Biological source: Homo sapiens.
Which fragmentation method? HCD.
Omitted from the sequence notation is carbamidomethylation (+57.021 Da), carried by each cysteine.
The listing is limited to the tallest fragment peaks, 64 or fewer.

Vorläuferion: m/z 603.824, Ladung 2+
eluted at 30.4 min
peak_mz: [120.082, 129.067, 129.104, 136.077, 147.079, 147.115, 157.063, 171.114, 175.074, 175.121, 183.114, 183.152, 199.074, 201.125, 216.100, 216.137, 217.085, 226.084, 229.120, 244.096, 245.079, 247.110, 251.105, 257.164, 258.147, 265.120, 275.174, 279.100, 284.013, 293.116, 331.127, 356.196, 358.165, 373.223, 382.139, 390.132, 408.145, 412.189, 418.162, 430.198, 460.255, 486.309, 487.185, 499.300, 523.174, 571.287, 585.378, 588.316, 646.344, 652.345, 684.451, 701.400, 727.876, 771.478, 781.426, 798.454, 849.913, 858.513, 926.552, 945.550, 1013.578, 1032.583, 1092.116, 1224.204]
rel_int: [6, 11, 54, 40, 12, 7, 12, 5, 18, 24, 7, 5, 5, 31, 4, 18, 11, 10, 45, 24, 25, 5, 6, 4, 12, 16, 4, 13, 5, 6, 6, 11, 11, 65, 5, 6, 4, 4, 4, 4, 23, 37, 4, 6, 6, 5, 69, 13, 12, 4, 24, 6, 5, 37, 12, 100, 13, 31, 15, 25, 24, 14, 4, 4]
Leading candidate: SSSSSSVVIPTR
How sure: almost certain, 99%
Other contenders: none close
Calculated monoisotopic mass: 1205.6252 Da; Bond coverage: 9 of 11; From protein: TBC1 domain family member 5 (TBC1D5, Q92609); Organism: Homo sapiens; Order not shown by the fragments: P10-T11
Labelled peaks:
a2 147.079
b2-H2O 157.063
b2 175.074
y1 175.121
b3-H2O 244.096
b4-H2O 331.127
y3-NH3 356.196
y3 373.223
b5-H2O 418.162
y4 486.309
y5 585.378
y6 684.451
y7 771.478
y8 858.513
y9 945.550
y10 1032.583